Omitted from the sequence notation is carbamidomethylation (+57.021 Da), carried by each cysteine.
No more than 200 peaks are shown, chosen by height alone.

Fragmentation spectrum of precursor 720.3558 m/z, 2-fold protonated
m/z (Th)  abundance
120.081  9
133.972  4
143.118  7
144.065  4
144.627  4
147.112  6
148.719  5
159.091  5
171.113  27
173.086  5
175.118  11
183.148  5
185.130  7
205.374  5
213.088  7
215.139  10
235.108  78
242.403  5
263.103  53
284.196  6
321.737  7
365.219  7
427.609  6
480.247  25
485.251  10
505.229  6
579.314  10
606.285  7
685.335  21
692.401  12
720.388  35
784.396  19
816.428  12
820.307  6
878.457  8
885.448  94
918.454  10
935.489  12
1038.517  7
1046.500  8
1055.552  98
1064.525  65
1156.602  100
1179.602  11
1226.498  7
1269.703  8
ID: DFIEQDLVDFAK
Certainty: very strong
Modifications: none
Chemical formula: C66H98N14O22
Precursor error: -0.7 ppm
Protein's organism: Trichoplusia ni
Neutral mass: 1438.697 Da
Annotated peaks:
a2 235.11
y9 1064.53
b2 263.10
y4 480.25
y6 692.40
y8 935.49
y5 579.31
y8-NH3 918.45
imm F 120.08
y3 365.22
b4 505.23
y1 147.11

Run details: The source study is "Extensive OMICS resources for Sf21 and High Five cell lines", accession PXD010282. The study covers Spodoptera frugiperda and Trichoplusia ni. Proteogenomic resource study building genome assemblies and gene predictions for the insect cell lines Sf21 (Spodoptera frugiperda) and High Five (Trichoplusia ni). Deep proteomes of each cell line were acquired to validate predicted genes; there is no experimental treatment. Recorded for this sample: strain: High Five; material: cells; extract: tryptic peptides, high pH reversed-phase prefractionated; method: MaxQuant Andromeda peak list, HCD FTMS. Digest: trypsin. The software merged each recognised isotope cluster into one peak at charge 1.